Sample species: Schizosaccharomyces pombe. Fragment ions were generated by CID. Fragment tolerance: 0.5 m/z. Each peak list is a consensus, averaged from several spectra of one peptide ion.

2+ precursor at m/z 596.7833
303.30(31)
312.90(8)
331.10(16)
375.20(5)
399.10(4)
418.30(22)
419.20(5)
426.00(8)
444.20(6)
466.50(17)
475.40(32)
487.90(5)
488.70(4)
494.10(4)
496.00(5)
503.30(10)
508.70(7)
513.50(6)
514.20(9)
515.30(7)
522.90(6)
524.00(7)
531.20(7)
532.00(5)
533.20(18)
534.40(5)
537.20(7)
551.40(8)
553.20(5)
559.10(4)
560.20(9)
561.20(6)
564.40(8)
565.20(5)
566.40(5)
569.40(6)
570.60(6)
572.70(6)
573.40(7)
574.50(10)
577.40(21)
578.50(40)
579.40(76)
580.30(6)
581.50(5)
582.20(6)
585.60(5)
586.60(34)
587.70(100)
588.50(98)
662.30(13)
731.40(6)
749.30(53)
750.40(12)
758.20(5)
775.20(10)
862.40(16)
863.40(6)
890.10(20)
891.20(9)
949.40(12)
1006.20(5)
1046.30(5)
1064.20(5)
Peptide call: WGSLSEDDRK (prob. 0.99)
Mods: none; Elemental formula: C50H77N15O19; Calculated monoisotopic mass: 1191.5520 Da; Bond coverage: 7 of 9; Protein: HMG box-containing protein C28F2.11 (SPBC28F2.11, Q9USU7); Location: 157-166; Protein's organism: Schizosaccharomyces pombe; Residues whose order the peaks leave open: W1-G2, R9-K10
Annotated peaks:
y2: 303.30
y3: 418.30
y4: 533.20
y5: 662.30
y6: 749.30
y6^2+: 375.20
y7: 862.40
y8: 949.40
y8^2+: 475.40
b3: 331.10
b4: 444.20
b5: 531.20
b7: 775.20
p-H2O^2+: 587.70
y3 isotope: 419.20
y6 isotope: 750.40
y7 isotope: 863.40